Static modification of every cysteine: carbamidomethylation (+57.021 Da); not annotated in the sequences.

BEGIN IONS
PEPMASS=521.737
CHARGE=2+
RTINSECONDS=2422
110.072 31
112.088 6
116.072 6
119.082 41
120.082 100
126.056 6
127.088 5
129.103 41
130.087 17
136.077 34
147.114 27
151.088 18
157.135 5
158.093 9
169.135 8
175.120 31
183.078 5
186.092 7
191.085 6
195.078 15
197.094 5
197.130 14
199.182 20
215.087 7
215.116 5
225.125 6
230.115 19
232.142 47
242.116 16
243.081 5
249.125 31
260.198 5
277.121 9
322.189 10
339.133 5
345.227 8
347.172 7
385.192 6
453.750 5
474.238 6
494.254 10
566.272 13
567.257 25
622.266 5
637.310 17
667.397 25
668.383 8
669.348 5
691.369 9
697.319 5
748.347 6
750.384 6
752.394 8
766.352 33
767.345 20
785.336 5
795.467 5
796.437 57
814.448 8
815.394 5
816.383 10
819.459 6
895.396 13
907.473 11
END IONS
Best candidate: FEESNNFR
Confidence in the match: 0.99
Runners-up: none
Modified residues: none
Chemical formula: C45H63N13O16
Theoretical neutral mass: 1041.4516 Da
Cleavages seen: 5 of 7
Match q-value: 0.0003
Precursor neutral mass: 1041.459 Da
Peak identities:
imm R-NH3 112.088
imm F 120.082
y1-NH3 158.093
y1 175.120
a2 249.125
b2 277.121
y2 322.189
y5 637.310
y6-H2O 748.347
y6 766.352
y7 895.396

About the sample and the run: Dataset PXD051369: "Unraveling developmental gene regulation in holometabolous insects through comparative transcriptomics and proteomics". Source organism: Bombyx mori. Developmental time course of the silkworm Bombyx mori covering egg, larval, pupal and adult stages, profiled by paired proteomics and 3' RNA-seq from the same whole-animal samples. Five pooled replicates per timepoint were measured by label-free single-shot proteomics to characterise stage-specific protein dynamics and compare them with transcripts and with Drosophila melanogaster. Recorded for this sample: material: whole animal; time: egg, freshly laid (white); stage: egg. The peptides result from digestion with trypsin. Instrument and fragmentation method: Orbitrap Exploris 480, HCD.